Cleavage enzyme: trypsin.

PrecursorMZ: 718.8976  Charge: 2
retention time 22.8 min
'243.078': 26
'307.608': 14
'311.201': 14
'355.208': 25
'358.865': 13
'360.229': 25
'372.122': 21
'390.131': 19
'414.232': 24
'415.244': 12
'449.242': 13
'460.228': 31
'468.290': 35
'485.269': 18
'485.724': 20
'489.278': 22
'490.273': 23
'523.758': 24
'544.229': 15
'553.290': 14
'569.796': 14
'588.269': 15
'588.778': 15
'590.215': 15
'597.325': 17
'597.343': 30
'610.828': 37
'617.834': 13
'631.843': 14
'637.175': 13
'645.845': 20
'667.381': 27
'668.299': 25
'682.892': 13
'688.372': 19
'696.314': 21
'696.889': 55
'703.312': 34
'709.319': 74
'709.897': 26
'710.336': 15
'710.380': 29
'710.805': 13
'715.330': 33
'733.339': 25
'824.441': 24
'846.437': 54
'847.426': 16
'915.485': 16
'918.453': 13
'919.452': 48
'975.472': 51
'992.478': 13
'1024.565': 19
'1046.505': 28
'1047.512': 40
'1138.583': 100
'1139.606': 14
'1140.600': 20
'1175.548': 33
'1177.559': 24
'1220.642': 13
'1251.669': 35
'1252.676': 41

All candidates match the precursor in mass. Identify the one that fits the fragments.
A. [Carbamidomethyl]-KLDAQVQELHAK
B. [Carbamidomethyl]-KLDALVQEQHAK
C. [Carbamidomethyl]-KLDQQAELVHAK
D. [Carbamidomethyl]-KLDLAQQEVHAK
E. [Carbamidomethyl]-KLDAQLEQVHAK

A. Match counts for b and y ions: 9 for A, 7 for B, 6 for C, 6 for D and 7 for E.

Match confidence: probable
Peak labels:
y3: 355.21
b3: 414.23
y4: 468.29
b4: 485.27
y10++: 569.80
y5: 597.34
y11-NH3++: 617.83
b11++: 645.85
p-H2O++: 709.90
p-NH3++: 710.38
y10: 1138.58
y11: 1251.67
y11 isotope: 1252.68